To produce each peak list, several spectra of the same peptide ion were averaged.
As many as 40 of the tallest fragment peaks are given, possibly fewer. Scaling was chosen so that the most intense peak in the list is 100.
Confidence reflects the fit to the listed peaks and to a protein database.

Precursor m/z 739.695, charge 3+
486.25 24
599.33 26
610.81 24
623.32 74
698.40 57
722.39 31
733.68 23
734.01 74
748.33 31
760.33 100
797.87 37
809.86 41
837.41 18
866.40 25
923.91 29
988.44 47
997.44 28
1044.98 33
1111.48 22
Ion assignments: y_5 at 623.32, y_6 at 722.39, y_7 at 837.41, y_8 at 997.44, y_9 at 1111.48, y_13++ at 760.33, y_14++ at 809.86, y_15++ at 866.40, y_16++ at 923.91, y_17++ at 988.44, y_18++ at 1044.98, b_4 at 486.25, b_5 at 599.33, b_6 at 698.40, b_11++ at 610.81, b_13++ at 748.33, b_14++ at 797.87, prec-H2O+++ at 733.68, prec-NH3+++ at 734.01
Candidate peptides:
1) KLEDIVPSSHNC(+57.02)DVPHVDR, 99%
Molecular formula: C93H149N29O32S
Theoretical neutral mass: 2216.0644 Da
Share of listed intensity explained: 100%
Order taken from the database: P7-H10, P15-R19

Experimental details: Organism(s): Zea mays. Dissociation method: CID.